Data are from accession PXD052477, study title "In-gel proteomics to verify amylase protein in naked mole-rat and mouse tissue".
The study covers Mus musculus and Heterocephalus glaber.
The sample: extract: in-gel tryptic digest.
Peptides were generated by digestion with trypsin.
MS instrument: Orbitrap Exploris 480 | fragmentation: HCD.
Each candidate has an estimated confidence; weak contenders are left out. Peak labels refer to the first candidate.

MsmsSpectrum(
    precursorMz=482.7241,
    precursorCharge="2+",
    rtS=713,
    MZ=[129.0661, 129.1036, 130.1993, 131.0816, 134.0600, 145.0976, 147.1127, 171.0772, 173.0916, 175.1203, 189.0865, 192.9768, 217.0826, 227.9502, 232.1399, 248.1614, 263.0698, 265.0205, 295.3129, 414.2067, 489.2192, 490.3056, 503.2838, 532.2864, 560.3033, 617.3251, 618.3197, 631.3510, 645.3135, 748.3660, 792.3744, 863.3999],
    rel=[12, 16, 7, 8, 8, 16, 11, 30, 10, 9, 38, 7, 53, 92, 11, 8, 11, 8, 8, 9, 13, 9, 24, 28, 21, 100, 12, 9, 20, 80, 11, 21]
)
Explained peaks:
| m/z | ion |
|---|---|
| 147.1127 | y1 |
| 248.1614 | y2 |
| 503.2838 | y5 |
| 560.3033 | y6 |
| 617.3251 | y7 |
| 748.3660 | y8 |
| 863.3999 | y9 |
| 217.0826 | b2 |
| 129.1036 | y1-H2O |
| 189.0865 | a2 |
| 145.0976 | internal AT-CO |
| 173.0916 | internal AT |
Assignment: TDMGGPSATK (confident)
Mods: none
Calculated monoisotopic mass: 963.4331 Da
Precursor mass error: +0.5 ppm
Share of listed intensity explained: 55%
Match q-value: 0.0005
Precursor neutral mass: 963.434 Da